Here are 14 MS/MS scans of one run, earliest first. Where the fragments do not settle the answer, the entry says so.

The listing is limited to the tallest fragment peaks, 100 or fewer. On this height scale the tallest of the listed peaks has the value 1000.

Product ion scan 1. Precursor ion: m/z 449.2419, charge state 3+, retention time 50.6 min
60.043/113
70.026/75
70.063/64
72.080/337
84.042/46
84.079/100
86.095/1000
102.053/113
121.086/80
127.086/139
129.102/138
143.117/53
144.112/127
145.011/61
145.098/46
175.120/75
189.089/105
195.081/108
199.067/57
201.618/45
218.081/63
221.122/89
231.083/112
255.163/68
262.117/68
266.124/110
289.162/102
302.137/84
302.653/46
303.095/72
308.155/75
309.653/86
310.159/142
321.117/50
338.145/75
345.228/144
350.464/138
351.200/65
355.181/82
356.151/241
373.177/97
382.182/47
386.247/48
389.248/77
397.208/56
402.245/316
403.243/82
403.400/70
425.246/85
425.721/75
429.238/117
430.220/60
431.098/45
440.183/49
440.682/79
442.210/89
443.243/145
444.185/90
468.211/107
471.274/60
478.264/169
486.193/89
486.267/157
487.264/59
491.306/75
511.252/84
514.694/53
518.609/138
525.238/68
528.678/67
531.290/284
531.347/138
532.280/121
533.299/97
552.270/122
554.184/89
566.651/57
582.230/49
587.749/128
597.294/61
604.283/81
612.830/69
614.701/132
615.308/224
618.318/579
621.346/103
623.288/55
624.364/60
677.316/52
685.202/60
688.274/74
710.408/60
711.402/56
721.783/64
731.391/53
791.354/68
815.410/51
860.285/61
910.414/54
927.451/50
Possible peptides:
1. [Carbamyl]-NSKIEISELNR	tentative, 40%
2. NSK[Carbamyl]IEISELNR	tentative, 40%
Positional isomers that this scan does not fully resolve.
Peak assignments (best match): 175.120 = y1, 289.162 = y2, 402.245 = y3, 531.290 = y4, 618.318 = y5, 731.391 = y6, 487.264 = y8++, 373.177 = b3, 486.267 = b4, 615.308 = b5, 308.155 = b5++, 815.410 = b7, 478.264 = y8-H2O++, 356.151 = b3-NH3, 597.294 = b5-H2O, 927.451 = b8-NH3, 443.243 = precursor-H2O+++, 60.043 = S immonium, 84.079 = K-NH3 immonium, 86.095 = L/I immonium

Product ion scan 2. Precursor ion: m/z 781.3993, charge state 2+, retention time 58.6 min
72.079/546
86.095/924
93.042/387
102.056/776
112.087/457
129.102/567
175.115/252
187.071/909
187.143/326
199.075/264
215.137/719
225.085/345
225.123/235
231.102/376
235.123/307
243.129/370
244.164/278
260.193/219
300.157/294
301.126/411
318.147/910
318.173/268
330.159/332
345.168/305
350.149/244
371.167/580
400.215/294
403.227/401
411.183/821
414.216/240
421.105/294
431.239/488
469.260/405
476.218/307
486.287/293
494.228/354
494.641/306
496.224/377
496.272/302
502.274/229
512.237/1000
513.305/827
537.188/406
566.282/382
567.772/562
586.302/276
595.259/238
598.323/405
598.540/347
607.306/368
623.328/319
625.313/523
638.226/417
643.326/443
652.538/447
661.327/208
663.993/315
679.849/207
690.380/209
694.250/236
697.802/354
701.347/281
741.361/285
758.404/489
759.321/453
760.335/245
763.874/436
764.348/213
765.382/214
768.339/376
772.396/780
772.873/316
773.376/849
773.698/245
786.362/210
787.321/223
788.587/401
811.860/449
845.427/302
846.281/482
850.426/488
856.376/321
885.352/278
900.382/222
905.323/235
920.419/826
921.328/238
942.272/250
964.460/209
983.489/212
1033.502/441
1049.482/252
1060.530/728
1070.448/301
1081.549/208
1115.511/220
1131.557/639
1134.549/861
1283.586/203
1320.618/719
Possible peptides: none found

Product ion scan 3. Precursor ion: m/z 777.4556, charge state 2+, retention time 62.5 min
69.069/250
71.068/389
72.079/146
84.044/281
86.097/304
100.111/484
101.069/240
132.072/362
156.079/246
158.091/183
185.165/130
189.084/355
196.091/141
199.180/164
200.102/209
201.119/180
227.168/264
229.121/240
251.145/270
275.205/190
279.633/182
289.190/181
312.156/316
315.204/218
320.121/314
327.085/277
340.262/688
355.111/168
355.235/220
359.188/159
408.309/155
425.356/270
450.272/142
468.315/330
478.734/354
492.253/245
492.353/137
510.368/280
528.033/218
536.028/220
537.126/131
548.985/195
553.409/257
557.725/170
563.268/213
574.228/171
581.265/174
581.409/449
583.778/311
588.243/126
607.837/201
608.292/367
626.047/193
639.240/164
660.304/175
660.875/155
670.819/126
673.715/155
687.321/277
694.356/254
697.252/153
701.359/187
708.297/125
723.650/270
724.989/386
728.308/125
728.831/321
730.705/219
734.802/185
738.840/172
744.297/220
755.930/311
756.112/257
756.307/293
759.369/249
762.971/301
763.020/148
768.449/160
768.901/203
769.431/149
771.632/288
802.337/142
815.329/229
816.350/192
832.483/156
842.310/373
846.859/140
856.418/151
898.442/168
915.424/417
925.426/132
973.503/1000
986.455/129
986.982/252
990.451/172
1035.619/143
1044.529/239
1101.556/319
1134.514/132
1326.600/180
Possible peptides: none found

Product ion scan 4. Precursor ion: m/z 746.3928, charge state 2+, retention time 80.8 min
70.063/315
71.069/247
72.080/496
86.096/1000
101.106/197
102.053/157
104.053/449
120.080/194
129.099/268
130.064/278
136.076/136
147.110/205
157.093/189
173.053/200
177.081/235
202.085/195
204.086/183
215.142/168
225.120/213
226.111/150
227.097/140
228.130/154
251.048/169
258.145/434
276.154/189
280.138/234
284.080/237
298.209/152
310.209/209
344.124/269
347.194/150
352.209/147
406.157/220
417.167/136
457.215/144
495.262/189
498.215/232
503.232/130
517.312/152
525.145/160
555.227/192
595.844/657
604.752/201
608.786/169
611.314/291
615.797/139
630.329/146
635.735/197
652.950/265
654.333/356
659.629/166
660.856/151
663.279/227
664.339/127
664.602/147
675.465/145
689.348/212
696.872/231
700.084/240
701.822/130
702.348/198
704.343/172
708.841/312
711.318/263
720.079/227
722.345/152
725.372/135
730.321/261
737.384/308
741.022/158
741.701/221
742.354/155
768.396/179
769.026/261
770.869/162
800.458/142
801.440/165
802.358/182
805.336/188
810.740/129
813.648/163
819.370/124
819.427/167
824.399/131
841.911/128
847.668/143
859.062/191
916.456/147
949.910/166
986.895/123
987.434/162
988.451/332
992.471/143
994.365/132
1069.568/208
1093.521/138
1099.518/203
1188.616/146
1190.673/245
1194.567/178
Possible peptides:
1. LALTTAEYLAFEK and a sodium ion in place of a proton (+21.982 Da), position not fixed by the fragments	tentative, 60%
Peak assignments: 147.110 = y1, 276.154 = y2, 992.471 = y8, 1093.521 = y9, 1194.567 = y10, 654.333 = y11++, 298.209 = b3, 1069.568 = b10, 258.145 = y2-H2O, 737.384 = precursor-H2O++, 86.096 = L/I immonium, 120.080 = F immonium, 136.076 = Y immonium

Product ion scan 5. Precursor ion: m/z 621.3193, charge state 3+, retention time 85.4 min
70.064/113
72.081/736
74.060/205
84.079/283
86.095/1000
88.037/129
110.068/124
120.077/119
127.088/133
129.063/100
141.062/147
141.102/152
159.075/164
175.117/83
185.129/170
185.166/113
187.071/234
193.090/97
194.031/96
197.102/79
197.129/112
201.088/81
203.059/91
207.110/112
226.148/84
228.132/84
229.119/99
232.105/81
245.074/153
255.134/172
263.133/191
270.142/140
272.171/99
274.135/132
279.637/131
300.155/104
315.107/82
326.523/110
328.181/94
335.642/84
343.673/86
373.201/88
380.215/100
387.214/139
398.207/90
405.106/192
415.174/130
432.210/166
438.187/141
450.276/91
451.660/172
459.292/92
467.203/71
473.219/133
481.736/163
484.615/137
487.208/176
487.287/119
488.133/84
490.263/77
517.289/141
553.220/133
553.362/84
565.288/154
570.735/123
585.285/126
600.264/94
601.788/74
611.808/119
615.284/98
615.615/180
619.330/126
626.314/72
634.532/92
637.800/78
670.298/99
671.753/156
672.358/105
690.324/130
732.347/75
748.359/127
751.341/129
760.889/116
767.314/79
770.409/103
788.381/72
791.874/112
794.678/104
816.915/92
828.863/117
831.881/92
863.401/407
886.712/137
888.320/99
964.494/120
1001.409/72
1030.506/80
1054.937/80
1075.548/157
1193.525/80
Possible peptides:
1. DALDSVSVLVDEC[Carbamidomethyl]K[Carbamyl]IR	tentative, 40%
Peak assignments: 175.117 = y1, 619.330 = y4, 863.401 = y6, 432.210 = y6++, 481.736 = y7++, 1075.548 = y8, 187.071 = b2, 300.155 = b3, 415.174 = b4, 473.219 = y7-NH3++, 672.358 = y11-NH3++, 670.298 = b7-H2O, 159.075 = a2, 405.106 = int DEC[Carbamidomethyl], 72.081 = V immonium, 86.095 = L/I immonium

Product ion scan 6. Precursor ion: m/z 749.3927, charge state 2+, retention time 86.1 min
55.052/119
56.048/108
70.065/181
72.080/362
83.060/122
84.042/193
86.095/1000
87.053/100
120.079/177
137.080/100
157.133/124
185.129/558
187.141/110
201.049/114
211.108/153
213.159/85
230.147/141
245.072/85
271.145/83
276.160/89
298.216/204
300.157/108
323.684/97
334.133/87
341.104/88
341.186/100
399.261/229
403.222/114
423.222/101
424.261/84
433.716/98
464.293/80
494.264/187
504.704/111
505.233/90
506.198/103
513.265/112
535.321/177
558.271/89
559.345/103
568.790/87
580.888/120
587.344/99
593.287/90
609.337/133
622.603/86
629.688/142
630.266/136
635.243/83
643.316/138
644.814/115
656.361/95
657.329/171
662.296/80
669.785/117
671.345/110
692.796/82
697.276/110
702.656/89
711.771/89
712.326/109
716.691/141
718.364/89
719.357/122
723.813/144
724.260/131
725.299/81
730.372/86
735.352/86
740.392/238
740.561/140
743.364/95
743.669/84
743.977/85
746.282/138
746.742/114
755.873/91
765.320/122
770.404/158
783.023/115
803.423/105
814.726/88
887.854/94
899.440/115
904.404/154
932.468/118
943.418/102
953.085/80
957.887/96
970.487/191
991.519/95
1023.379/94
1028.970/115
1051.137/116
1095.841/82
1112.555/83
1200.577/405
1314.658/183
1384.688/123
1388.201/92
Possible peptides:
1. LALTT[Formyl]AEYLAFEK	leaning, 80%
2. LALT[Formyl]TAEYLAFEK	doubtful, 10%
Positional isomers that this scan does not fully resolve.
Protein's organism: Haloferax mediterranei
Peak assignments (best match): 276.160 = y2, 423.222 = y3, 494.264 = y4, 770.404 = y6, 899.440 = y7, 970.487 = y8, 1200.577 = y10, 657.329 = y11++, 1384.688 = y12, 185.129 = b2, 298.216 = b3, 399.261 = b4, 157.133 = a2, 740.392 = precursor-H2O++, 86.095 = L/I immonium, 120.079 = F immonium

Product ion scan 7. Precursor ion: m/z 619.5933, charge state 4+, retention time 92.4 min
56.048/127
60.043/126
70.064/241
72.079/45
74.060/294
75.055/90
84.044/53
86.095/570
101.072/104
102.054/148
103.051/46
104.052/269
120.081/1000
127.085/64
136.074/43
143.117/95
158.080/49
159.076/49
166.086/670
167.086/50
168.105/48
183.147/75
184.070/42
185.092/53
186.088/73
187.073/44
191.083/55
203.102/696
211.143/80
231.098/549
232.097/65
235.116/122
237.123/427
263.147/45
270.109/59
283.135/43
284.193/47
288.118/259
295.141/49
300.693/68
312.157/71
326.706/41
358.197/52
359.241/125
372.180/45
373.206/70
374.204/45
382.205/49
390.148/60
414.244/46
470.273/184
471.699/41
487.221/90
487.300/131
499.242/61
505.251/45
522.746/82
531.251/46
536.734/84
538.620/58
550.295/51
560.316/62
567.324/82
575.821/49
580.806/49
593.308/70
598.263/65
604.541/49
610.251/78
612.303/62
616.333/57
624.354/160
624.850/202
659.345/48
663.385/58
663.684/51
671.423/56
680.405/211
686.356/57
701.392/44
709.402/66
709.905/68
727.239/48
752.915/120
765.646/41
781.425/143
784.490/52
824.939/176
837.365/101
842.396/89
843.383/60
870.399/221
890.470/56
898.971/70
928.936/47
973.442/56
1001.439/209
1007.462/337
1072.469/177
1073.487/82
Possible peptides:
1. GQK[Carbamyl]LPIFSGSGLPHNDLALQIAR	leaning, 75%
2. [Carbamyl]-GQKLPIFSGSGLPHNDLALQIAR	doubtful, 10%
Positional isomers that this scan does not fully resolve.
Protein's organism: Haloferax mediterranei
Peak assignments (best match): 359.241 = y3, 487.300 = y4, 300.693 = y5++, 671.423 = y6, 784.490 = y7, 575.821 = y10++, 624.354 = y11++, 709.402 = y13++, 752.915 = y14++, 781.425 = y15++, 824.939 = y16++, 550.295 = y16+++, 186.088 = b2, 470.273 = b4, 567.324 = b5, 680.405 = b6, 414.244 = b7++, 663.684 = b19+++, 663.385 = b6-NH3, 70.064 = P immonium, 84.044 = Q-NH3 immonium, 86.095 = L/I immonium, 101.072 = Q immonium, 120.081 = F immonium, 624.850 = y11++ 13C, 709.905 = y13++ 13C

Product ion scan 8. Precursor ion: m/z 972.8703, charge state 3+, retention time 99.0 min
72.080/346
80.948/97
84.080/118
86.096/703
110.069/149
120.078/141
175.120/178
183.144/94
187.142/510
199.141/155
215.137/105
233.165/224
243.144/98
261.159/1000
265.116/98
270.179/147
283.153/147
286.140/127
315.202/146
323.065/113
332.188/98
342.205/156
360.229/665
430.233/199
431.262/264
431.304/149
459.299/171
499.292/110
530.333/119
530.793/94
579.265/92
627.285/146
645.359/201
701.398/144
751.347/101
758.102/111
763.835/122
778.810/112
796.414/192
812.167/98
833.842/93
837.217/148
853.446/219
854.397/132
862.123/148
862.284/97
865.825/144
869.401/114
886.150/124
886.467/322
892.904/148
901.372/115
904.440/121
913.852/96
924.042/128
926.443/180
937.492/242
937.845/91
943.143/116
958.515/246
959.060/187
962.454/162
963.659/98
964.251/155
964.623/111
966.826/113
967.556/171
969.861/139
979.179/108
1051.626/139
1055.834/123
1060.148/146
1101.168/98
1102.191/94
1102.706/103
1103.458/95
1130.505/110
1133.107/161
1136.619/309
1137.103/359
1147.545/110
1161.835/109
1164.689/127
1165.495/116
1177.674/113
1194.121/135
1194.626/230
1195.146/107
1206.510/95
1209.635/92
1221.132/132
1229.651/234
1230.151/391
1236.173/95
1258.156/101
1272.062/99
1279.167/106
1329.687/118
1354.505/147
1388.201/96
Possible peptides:
1. FLVVADPSK[Carbamyl]TAETLSHPIPVEVLPSAR	doubtful, 35%
Peak assignments: 175.120 = y1, 430.233 = y4, 967.556 = y9, 1177.674 = y11, 701.398 = y13++, 1136.619 = y21++, 1194.121 = y22++, 1229.651 = y23++, 1279.167 = y24++, 886.150 = y25+++, 261.159 = b2, 360.229 = b3, 459.299 = b4, 530.333 = b5, 645.359 = b6, 1221.132 = y23-NH3++, 233.165 = a2, 431.304 = a4, 270.179 = int VVA, 286.140 = int VAD, 72.080 = V immonium, 86.096 = L/I immonium, 110.069 = H immonium, 120.078 = F immonium, 1194.626 = y22++ 13C, 1230.151 = y23++ 13C

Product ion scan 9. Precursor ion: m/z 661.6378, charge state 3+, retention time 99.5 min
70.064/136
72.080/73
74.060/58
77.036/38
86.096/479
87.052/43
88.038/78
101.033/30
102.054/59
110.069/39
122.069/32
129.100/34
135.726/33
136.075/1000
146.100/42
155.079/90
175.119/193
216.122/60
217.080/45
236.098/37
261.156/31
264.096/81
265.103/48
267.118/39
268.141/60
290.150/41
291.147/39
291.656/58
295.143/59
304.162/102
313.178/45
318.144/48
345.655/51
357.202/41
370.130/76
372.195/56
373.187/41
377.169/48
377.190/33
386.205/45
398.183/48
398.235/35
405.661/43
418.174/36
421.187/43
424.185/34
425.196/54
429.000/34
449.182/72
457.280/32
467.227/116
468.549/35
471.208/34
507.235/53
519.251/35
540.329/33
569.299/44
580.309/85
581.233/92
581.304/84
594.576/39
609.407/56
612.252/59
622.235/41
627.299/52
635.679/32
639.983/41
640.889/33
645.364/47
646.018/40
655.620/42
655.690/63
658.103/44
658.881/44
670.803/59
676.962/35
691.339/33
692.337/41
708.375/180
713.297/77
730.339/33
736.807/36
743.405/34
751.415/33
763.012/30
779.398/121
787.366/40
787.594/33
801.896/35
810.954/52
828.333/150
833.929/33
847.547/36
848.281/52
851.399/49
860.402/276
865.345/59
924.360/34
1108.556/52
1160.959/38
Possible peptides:
1. [Carbamyl]-GYPGYMYTDLAQLYER	fairly confident, 85%
Precursor mass error: +1.8 ppm
Cleavages seen: 11 of 15
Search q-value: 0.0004
Protein's organism: Haloferax mediterranei
Order taken from the database: P3-G4, M6-Y7, T8-L10
Peak assignments: 175.119 = y1, 304.162 = y2, 467.227 = y3, 580.309 = y4, 708.375 = y5, 779.398 = y6, 1108.556 = y9, 860.402 = y14++, 101.033 = b1, 264.096 = b2, 418.174 = b4, 581.233 = b5, 691.339 = y5-NH3, 851.399 = y14-H2O++, 236.098 = a2, 217.080 = int TD, 318.144 = int YPG, 449.182 = int PGYM, 713.297 = int PGYMYT, 70.064 = P immonium, 74.060 = T immonium, 86.096 = L/I immonium, 88.038 = D immonium, 102.054 = E immonium, 136.075 = Y immonium

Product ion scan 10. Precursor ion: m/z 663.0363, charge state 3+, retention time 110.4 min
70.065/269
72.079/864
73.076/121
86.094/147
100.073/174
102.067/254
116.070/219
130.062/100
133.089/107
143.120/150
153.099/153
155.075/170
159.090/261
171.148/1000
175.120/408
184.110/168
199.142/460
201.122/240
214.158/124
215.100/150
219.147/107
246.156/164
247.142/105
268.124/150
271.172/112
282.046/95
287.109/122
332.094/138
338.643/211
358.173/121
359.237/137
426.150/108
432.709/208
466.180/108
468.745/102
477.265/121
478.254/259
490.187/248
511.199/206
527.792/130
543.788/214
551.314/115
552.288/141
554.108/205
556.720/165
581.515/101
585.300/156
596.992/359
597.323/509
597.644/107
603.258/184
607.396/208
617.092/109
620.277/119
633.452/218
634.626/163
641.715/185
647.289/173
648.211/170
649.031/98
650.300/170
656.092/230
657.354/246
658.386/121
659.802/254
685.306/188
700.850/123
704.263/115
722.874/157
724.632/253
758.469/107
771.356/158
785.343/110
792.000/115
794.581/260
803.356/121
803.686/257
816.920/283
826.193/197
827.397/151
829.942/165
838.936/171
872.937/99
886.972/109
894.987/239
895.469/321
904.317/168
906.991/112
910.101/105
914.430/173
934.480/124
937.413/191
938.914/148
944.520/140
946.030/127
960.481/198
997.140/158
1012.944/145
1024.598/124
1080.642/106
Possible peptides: not identified

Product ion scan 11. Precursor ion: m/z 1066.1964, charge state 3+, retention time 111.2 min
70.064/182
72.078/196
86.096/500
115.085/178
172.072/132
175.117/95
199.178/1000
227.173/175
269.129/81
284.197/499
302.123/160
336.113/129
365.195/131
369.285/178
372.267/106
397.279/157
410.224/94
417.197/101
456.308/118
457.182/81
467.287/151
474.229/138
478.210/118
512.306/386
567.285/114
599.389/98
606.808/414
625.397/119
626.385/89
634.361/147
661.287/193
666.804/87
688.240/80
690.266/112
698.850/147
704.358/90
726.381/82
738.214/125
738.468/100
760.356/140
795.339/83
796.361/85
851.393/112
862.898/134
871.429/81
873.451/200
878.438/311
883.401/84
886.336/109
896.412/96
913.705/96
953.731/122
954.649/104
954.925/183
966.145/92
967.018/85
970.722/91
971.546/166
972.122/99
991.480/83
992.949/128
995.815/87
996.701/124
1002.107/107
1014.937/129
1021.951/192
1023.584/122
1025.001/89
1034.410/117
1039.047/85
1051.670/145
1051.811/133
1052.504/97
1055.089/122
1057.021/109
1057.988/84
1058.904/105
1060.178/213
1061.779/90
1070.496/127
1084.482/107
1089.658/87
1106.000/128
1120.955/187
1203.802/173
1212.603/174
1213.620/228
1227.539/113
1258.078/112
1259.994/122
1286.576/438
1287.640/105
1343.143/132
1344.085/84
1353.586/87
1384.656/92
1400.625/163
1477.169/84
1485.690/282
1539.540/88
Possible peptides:
1. ILGIDLGTTNSAFAVMEGGDPEIIVNAEGDR with a sodium ion in place of a proton (+21.982 Da); the site is not settled	tentative, 40%
Peak assignments: 175.117 = y1, 661.287 = y6, 760.356 = y7, 873.451 = y8, 1212.603 = y11, 606.808 = y11++, 1384.656 = y13, 1258.078 = y24++, 1286.576 = y25++, 1343.143 = y26++, 1400.625 = y27++, 1485.690 = y29++, 227.173 = b2, 284.197 = b3, 397.279 = b4, 512.306 = b5, 625.397 = b6, 1477.169 = y29-NH3++, 199.178 = a2, 369.285 = a4, 1060.178 = precursor-H2O+++, 70.064 = P immonium, 72.078 = V immonium, 86.096 = L/I immonium

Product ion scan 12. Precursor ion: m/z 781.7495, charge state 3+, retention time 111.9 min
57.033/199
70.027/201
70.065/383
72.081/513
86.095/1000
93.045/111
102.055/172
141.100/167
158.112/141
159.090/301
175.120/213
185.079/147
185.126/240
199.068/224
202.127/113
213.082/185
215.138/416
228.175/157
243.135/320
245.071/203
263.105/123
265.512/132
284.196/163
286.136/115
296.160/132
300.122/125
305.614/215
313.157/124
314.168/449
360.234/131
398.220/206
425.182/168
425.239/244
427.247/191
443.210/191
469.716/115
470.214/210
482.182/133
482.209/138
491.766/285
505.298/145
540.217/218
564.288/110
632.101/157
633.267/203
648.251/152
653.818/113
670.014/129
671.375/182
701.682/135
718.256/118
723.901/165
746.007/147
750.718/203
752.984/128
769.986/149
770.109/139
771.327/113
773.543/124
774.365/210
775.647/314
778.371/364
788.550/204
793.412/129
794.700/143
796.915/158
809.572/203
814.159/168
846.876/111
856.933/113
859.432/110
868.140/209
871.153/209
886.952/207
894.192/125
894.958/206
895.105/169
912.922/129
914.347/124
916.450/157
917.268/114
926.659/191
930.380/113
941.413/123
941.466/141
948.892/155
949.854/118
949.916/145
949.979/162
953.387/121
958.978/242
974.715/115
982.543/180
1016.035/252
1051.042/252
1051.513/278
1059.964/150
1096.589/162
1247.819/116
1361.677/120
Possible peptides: unidentified

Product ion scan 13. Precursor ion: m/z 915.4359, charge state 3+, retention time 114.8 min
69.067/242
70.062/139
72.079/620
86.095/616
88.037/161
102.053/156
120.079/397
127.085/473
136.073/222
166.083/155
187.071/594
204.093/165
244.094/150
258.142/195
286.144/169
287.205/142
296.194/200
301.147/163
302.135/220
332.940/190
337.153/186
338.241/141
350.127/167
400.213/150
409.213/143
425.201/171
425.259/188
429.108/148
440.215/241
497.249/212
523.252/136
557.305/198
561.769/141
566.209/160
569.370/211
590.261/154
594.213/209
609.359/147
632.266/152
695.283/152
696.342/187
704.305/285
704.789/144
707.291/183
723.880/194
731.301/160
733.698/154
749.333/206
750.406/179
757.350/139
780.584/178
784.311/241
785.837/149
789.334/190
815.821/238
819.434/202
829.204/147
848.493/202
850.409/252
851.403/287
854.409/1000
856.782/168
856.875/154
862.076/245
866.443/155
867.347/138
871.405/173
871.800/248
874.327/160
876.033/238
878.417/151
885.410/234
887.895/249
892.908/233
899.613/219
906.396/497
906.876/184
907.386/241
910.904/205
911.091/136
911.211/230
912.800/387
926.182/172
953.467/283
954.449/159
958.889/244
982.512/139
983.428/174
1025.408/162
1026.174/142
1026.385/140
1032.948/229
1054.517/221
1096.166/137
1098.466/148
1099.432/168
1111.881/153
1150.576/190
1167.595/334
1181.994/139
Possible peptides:
1. DAEDYLGDEVEK[Carbamyl]AVITVPAYFNDK	doubtful, 35%
Peak assignments: 523.252 = y4, 757.350 = y6, 854.409 = y7, 953.467 = y8, 1054.517 = y9, 1167.595 = y10, 819.434 = y14++, 187.071 = b2, 594.213 = b5, 707.291 = b6, 704.305 = b12++, 1150.576 = y10-NH3, 695.283 = b12-H2O++, 731.301 = b13-NH3++, 887.895 = b16-NH3++, 566.209 = a5, 70.062 = P immonium, 72.079 = V immonium, 86.095 = L/I immonium, 120.079 = F immonium

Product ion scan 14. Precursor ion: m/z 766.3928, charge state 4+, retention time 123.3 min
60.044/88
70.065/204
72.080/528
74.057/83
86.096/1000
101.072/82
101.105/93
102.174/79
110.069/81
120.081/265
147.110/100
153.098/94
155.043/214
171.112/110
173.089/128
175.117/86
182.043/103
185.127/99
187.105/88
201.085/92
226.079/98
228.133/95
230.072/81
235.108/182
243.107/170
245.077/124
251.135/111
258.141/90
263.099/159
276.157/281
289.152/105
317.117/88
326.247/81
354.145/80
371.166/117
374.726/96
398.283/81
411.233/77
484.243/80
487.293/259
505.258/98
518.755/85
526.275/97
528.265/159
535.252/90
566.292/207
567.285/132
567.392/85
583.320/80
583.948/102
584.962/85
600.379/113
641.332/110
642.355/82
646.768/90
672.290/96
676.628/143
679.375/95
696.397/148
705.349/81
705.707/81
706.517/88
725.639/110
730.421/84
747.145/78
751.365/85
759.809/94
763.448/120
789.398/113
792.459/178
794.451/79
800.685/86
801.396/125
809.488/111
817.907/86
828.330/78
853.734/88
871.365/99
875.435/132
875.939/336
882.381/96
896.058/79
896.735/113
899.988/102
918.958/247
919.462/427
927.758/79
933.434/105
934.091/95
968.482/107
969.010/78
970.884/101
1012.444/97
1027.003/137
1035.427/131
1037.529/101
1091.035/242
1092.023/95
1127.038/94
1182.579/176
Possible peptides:
1. GNAQLVLIAEDVSPEEIVMHLPELADEK picked at isotope +3	fairly confident, 90%
Cleavages seen: 15 of 27
Protein's organism: Haloferax mediterranei
Order taken from the database: G1-A3, A9-D11, P14-I17, H20-L21, P22-D26
Peak assignments: 147.110 = y1, 276.157 = y2, 801.396 = y7, 526.275 = y9++, 1182.579 = y10, 641.332 = y11++, 875.435 = y15++, 918.958 = y16++, 968.482 = y17++, 243.107 = b3, 371.166 = b4, 484.243 = b5, 583.320 = b6, 696.397 = b7, 809.488 = b8, 258.141 = y2-H2O, 817.907 = y14-H2O++, 155.043 = b2-NH3, 226.079 = b3-NH3, 354.145 = b4-NH3, 566.292 = b6-NH3, 679.375 = b7-NH3, 792.459 = b8-NH3, 60.044 = S immonium, 70.065 = P immonium, 72.080 = V immonium, 86.096 = L/I immonium, 101.105 = K immonium, 110.069 = H immonium, 875.939 = y15++ 13C, 919.462 = y16++ 13C

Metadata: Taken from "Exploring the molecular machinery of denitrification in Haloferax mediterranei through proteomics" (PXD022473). The specimen is from Haloferax mediterranei ATCC 33500. Experimental condition: strain: R-4 (ATCC 33500); material: membrane fraction (detergent micelles); genotype: wild type; treatment: anaerobic with 50 mM nitrate (denitrifying); time: 6 days anaerobic incubation; medium: 20% salt water with 0.5% yeast extract; extract: Triton X-100 solubilised membrane proteins; method: reversed-phase peptide LC, positive ESI QTOF, Auto MS/MS. enzyme=trypsin. Ions fragmented via CID.